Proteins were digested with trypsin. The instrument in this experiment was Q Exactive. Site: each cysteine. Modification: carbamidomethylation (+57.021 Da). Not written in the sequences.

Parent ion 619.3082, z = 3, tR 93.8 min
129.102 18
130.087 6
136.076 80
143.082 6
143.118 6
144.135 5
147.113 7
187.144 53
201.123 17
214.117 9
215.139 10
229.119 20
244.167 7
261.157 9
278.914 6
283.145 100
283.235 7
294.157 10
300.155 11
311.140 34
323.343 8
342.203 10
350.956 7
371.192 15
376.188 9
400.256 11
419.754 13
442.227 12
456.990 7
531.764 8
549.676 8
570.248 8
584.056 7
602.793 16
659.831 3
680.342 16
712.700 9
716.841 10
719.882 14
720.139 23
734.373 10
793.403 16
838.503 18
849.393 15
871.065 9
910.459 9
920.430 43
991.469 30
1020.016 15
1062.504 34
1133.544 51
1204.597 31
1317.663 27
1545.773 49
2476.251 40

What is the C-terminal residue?
That is lysine (K).

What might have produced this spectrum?
YFIDIAAAAADESEKNK (very strong, 99%)

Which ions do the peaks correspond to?
147.113 is y1, 261.157 is y2, 734.373 is y6, 849.393 is y7, 920.430 is y8, 991.469 is y9, 1062.504 is y10, 531.764 is y10(2+), 1133.544 is y11, 1204.597 is y12, 602.793 is y12(2+), 1317.663 is y13, 716.841 is y14(2+), 1545.773 is y15, 311.140 is b2, 129.102 is y1-H2O, 130.087 is y1-NH3, 294.157 is y5-H2O(2+), 283.145 is a2, 143.082 is int. AA, 201.123 is int. ID-CO, 214.117 is int. AAA, 229.119 is int. ID, 300.155 is int. DIA, 342.203 is int. IDI, 371.192 is int. DIAA, 376.188 is int. FID, 136.076 is imm(Y)

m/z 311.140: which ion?
Peak m/z 311.140 -> b2: the first 2 residues (YF), charge 1+.

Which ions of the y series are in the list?
y1, y2, y6, y7, y8, y9, y10, y11, y12, y13, y14 and y15.

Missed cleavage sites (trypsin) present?
1 missed, following K15.

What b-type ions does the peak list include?
b2.